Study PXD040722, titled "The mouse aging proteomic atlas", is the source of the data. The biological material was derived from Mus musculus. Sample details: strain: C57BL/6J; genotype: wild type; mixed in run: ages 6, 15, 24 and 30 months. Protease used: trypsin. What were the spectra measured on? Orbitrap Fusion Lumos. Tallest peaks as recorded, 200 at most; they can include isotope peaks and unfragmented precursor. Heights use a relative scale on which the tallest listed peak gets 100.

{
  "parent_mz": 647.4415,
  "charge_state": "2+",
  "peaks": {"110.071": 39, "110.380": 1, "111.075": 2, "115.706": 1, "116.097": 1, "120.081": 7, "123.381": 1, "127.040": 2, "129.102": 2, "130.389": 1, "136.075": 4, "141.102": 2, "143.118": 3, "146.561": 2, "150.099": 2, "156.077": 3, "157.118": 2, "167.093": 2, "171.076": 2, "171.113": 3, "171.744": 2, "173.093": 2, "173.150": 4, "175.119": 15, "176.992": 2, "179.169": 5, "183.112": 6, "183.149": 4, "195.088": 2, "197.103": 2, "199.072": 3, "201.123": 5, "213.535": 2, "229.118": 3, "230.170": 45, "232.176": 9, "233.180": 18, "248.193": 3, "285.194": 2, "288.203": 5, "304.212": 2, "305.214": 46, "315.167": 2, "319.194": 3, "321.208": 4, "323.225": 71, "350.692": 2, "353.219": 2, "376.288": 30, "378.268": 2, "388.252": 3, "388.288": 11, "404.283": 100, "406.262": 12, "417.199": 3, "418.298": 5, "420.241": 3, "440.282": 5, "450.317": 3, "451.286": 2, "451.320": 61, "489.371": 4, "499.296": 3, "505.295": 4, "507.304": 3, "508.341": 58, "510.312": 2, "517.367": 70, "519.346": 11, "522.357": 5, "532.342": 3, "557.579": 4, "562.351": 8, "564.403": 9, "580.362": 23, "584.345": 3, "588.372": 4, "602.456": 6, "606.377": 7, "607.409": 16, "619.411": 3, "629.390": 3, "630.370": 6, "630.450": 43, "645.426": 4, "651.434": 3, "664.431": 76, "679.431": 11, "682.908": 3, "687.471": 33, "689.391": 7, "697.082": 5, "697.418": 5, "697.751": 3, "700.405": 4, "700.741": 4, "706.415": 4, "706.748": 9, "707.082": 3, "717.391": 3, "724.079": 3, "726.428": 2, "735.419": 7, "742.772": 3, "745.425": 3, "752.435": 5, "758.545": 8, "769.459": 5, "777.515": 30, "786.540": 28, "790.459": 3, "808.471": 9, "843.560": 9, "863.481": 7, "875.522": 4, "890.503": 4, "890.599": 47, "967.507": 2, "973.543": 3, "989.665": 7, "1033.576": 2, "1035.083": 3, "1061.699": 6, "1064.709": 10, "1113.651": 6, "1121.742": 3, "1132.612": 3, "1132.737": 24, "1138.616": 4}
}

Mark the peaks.
451.320  y1
508.341  y2
607.409  y3
664.431  y4
777.515  y5
890.599  y6
404.283  b1
517.367  b2
630.450  b3
687.471  b4
786.540  b5
843.560  b6
376.288  a1
489.371  a2
602.456  a3
758.545  a5
143.118  int. IG-CO
171.113  int. IG
305.214  tag ion

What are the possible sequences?
(tmtpro)-VLIGVGK(tmtpro)
Certainty: 99%

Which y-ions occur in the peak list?
y1, y2, y3, y4, y5 and y6.

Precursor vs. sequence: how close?
The error is +0.6 ppm relative to the theoretical m/z of 647.4411.

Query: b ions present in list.
b1, b2, b3, b4, b5 and b6.

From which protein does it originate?
Splicing factor 3B subunit 3 (Sf3b3, Q921M3), residues 959 to 965.